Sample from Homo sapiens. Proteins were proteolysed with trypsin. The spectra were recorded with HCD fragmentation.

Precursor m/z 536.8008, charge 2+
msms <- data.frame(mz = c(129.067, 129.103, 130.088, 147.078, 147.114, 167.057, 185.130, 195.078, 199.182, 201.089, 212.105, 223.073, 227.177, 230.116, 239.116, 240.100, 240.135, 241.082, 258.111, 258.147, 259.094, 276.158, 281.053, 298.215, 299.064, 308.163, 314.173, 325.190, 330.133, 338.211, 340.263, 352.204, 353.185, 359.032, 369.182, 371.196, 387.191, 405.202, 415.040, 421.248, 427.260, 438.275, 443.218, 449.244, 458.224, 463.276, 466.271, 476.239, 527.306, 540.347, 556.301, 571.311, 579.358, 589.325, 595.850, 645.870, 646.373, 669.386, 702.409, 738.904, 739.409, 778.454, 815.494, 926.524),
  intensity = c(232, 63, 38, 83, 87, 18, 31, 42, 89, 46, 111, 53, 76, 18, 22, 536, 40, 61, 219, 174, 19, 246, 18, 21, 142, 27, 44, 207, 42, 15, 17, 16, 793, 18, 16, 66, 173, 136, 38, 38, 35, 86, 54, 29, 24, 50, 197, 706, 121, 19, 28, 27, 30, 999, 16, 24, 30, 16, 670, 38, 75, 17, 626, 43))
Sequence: Q[Deamidated]QLLLAEEK
Confidence: 98%
Also possible: none in contention
Modifications: deamidation on Q1; Theoretical neutral mass: 1071.5812 Da; Bond coverage: 7 of 8; Source protein: Serine/threonine-protein kinase 40 (STK40, Q8N2I9); Organism: Homo sapiens; Neutral mass: 1071.587 Da
Peaks accounted for: 129.103 -> y1-H2O; 130.088 -> y1-NH3; 147.114 -> y1; 185.130 -> LA internal; 199.182 -> LL-CO internal; 201.089 -> AE internal; 227.177 -> LL internal; 230.116 -> a2; 240.100 -> b2-H2O; 241.082 -> b2-NH3; 258.111 -> b2; 258.147 -> y2-H2O; 259.094 -> EE internal; 276.158 -> y2; 298.215 -> LLA internal; 314.173 -> LAE internal; 330.133 -> AEE internal; 340.263 -> LLL internal; 353.185 -> b3-H2O; 371.196 -> b3; 387.191 -> y3-H2O; 405.202 -> y3; 427.260 -> LLAE internal; 443.218 -> LAEE internal; 458.224 -> y4-H2O; 463.276 -> y8-H2O^2; 466.271 -> b4-H2O; 476.239 -> y4; 571.311 -> y5-H2O; 579.358 -> b5-H2O; 589.325 -> y5; 702.409 -> y6; 815.494 -> y7; 926.524 -> y8-NH3